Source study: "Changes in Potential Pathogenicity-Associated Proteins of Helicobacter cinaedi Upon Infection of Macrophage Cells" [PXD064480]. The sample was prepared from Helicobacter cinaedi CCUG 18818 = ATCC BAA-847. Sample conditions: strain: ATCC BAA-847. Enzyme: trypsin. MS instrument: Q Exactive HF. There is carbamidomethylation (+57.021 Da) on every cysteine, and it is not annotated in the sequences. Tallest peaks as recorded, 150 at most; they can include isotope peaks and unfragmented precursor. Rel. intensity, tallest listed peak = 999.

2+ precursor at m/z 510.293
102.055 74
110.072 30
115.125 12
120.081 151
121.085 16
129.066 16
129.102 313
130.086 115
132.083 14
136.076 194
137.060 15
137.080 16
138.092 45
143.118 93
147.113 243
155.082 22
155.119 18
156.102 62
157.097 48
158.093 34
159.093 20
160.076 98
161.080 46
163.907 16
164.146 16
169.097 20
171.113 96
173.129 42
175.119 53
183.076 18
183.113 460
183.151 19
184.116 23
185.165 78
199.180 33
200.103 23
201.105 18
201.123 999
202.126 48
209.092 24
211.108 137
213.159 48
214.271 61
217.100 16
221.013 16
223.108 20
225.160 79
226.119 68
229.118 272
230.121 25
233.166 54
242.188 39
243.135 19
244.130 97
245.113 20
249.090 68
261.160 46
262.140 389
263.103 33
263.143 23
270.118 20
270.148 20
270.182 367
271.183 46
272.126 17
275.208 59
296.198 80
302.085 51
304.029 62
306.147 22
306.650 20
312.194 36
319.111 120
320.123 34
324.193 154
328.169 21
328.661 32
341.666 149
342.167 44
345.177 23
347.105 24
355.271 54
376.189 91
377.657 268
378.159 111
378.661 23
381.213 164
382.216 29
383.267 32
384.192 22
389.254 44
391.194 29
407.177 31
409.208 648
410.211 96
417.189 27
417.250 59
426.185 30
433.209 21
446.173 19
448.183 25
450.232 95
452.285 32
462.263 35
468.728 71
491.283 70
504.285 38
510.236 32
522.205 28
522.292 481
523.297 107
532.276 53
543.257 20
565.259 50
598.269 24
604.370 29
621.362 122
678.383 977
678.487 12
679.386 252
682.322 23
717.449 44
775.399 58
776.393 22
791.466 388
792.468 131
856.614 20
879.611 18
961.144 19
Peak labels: 147.11 is y1, 262.14 is y2, 409.21 is y3, 522.29 is y4, 621.36 is y5, 678.38 is y6, 791.47 is y7, 229.12 is b2, 129.10 is y1-H2O, 130.09 is y1-NH3, 244.13 is y2-H2O, 245.11 is y2-NH3, 391.19 is y3-H2O, 504.29 is y4-H2O, 211.11 is b2-H2O, 324.19 is b3-H2O, 381.21 is b4-H2O, 102.06 is a1, 201.12 is a2, 143.12 is IG-CO internal, 157.10 is GV internal, 171.11 is IG internal, 185.17 is VI-CO internal, 213.16 is VI internal, 233.17 is IF-CO internal, 261.16 is IF internal, 263.10 is FD internal, 270.18 is VIG internal, 376.19 is IFD internal, 383.27 is IGVI internal, 417.25 is GVIF internal, 120.08 is imm F, 121.09 is imm F M+1, 202.13 is a2 M+1, 230.12 is b2 M+1, 263.14 is y2 M+1, 271.18 is VIG internal M+1, 382.22 is b4-H2O M+1, 410.21 is y3 M+1, 523.30 is y4 M+1, 679.39 is y6 M+1, 792.47 is y7 M+1
First choice: EVIGVIFDK 0.99
PTMs: none; Elemental formula: C48H78N10O14; Share of listed intensity explained: 65%; Bonds covered: 7 of 8; From protein: FlaG protein (flaG, A0AAI8MP65); Protein positions: 120-128